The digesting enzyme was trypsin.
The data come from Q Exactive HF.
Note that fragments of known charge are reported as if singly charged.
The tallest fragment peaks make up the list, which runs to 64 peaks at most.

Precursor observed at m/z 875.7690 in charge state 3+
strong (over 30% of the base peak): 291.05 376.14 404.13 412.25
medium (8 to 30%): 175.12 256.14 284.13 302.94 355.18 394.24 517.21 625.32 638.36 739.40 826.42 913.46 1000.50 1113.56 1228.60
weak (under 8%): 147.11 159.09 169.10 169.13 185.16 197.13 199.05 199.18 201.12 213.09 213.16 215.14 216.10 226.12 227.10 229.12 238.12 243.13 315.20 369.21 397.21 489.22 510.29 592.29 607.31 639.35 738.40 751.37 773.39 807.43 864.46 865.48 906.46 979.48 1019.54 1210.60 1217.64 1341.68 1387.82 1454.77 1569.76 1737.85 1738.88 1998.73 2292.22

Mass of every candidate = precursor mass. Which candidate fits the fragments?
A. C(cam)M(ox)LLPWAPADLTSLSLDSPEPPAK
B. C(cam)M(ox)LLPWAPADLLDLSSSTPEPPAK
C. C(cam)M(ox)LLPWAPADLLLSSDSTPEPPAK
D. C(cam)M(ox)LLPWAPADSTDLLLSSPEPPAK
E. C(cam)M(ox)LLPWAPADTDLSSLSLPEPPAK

B; C(cam)M(ox)LLPWAPADLLDLSSSTPEPPAK.

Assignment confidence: secure
Interpreted peaks: 147.11 (y1), 159.09 (imm. W), 201.12 (y2-NH3), 315.20 (y3), 355.18 (PWA internal), 394.24 (y4-H2O), 397.21 (PADL internal), 412.25 (y4), 510.29 (PADLL internal), 625.32 (PADLLD internal), 739.40 (y7), 826.42 (y8), 913.46 (y9), 1000.50 (y10), 1113.56 (y11), 1210.60 (y12-H2O), 1228.60 (y12), 1341.68 (y13), 1454.77 (y14)